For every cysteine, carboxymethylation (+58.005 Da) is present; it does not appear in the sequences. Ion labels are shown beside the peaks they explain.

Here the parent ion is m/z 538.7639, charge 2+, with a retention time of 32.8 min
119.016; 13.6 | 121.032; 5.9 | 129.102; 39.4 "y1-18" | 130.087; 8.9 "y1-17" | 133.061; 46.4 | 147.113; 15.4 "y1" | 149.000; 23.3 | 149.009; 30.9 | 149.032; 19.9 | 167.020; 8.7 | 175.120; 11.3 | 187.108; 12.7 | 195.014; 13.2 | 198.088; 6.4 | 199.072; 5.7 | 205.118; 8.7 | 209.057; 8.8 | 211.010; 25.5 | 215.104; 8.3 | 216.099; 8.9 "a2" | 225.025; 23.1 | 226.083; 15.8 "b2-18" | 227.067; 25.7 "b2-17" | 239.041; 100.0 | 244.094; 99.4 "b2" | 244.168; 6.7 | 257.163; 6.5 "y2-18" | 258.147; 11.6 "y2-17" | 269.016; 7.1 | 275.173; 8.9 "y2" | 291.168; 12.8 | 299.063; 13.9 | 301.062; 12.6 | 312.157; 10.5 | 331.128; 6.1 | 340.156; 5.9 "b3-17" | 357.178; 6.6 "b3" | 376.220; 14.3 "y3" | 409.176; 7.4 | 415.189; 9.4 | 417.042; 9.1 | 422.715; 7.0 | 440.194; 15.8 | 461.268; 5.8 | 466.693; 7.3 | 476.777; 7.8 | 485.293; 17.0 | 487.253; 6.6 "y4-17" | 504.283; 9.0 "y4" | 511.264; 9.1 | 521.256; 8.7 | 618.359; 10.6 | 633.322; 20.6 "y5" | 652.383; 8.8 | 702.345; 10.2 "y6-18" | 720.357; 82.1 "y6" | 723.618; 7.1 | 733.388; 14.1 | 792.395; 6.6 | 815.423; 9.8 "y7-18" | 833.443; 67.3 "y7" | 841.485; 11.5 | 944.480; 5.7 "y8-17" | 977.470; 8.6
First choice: DQLSEQTQK
How sure: 0.99
Other possibilities: none in contention
Calculated mass: 1075.5146 Da; Mass error: -1.2 ppm; Matched intensity: 44%; Backbone bonds with an ion: 7 of 8; Protein match: Uveal autoantigen with coiled-coil domains and ankyrin repeats (UACA, Q9BZF9); Position in protein: 1007-1015; Taxon: Homo sapiens; Residues whose order the peaks leave open: D1-Q2

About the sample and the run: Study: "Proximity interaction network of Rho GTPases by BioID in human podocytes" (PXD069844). The material is from Homo sapiens. Conditions of this sample: material: immortalized podocytes, streptavidin pulldown; treatment: BioID bait Rac1; genotype: nucleotide-free mutant. Proteins were proteolysed with trypsin. MS used: Orbitrap Fusion.